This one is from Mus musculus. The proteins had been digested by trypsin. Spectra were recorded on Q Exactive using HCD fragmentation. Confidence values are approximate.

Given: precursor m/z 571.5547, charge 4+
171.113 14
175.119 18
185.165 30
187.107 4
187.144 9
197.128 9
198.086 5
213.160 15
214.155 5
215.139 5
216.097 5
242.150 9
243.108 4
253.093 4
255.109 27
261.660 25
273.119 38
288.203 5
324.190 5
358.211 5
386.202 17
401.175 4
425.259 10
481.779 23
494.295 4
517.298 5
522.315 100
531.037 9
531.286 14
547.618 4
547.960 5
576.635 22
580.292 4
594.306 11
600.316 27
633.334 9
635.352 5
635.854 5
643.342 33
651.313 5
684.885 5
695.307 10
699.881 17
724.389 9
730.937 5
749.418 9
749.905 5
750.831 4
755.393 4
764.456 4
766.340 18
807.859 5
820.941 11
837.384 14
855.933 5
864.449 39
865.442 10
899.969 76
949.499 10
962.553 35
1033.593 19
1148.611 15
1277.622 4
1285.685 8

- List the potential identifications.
  GSQLVASNQLHDAPTK(gg)PHIR 99%

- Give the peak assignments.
  internal VA (171.113); y1 (175.119); internal LV-CO (185.165); internal SQ-H2O (198.086); internal LV (213.160); internal QL-CO (214.155); internal SQ (216.097); internal QL (242.150); internal NQ (243.108); internal HD (253.093); b3-H2O (255.109); y4 2+ (261.660); b3 (273.119); y2 (288.203); b4 (386.202); internal ASNQ (401.175); y3 (425.259); y7 2+ (481.779); y8 2+ (517.298); y4 (522.315); y13 3+ (547.618); y14 3+ (576.635); y15 3+ (600.316); y16 3+ (633.334); b7 (643.342); y11 2+ (699.881); y12-NH3 2+ (755.393); y5 (764.456); y13 2+ (820.941); y14-NH3 2+ (855.933); y14 2+ (864.449); y15 2+ (899.969); y16 2+ (949.499); y7 (962.553); y8 (1033.593); y9 (1148.611); y10 (1285.685)

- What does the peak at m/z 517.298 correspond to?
  m/z 517.298 is identified as y8 2+, representing the last 8 residues (APTKPHIR), charge 2+.

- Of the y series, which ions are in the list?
  y1, y2, y3, y4, y5, y7, y8, y9, y10, y11, y13, y14, y15 and y16.

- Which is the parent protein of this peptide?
  Sialoadhesin (Siglec1, Q62230), residues 1567 to 1586.

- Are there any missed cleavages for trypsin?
  Count: 0.